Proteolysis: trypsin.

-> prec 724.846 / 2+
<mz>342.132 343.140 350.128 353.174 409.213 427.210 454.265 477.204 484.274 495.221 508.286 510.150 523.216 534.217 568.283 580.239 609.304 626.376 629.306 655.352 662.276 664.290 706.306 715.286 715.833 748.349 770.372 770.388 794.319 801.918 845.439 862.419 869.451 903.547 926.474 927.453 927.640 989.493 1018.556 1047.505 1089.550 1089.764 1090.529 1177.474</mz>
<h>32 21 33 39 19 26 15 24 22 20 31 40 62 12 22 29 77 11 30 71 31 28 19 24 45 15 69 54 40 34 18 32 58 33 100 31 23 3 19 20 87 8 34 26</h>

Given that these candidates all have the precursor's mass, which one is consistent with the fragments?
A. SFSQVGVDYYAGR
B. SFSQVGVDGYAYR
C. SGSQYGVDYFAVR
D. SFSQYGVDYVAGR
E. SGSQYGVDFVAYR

Select E (SGSQYGVDFVAYR).

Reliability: 99%
Labelled peaks:
409.213,y3
495.221,a5
508.286,y4
523.216,b5
580.239,b6
609.304,y10 2+
655.352,y5
662.276,b7-NH3
715.833,precursor-H2O 2+
770.388,y6
794.319,b8
869.451,y7
926.474,y8
1089.550,y9